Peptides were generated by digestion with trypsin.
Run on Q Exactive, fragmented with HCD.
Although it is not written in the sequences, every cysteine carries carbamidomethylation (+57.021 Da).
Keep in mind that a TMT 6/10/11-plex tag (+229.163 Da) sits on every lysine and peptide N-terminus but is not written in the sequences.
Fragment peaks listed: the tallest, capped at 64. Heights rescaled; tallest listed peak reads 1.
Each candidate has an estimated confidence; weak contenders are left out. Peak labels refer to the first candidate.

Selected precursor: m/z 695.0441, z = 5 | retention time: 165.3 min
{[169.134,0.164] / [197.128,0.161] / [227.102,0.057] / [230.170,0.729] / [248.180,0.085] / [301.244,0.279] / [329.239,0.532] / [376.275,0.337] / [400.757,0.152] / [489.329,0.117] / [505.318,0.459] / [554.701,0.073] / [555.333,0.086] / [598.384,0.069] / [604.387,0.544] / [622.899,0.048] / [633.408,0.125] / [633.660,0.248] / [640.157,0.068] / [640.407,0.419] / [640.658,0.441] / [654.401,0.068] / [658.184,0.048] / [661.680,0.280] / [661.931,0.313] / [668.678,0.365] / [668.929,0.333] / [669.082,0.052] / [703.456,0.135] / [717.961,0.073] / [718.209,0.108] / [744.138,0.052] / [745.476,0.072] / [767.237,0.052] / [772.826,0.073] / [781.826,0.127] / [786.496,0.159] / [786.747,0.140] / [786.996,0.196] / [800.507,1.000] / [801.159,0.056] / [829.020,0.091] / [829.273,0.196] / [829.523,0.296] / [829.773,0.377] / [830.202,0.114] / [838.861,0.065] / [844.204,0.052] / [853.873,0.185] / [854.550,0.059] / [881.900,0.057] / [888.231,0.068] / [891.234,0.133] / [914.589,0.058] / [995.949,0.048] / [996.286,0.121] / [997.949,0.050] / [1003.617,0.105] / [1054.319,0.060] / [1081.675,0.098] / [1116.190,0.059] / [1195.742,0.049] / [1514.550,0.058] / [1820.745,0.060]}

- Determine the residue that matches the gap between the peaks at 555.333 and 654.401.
  Difference 99.068, in line with valine (V) (residue mass 99.068).

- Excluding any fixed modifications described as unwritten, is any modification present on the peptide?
  No, none to report.

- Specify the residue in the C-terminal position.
  Lysine, symbol K.

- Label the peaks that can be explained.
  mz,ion
376.275,y1 +K
505.318,y2 +E
604.387,y3 +V
703.456,y4 +V
800.507,y5 +P
400.757,y5++
1081.675,y8 +PAI
1003.617,y14++
329.239,b1 +V
555.333,b3 +PE
654.401,b4 +V
489.329,b7+++ +PKK
554.701,b9+++ +PV
891.234,b16+++
301.244,a1
230.170,intact tag

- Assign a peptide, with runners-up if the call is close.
  VPEVPKKPVIEEKPAIPVVEK (confidence 0.99)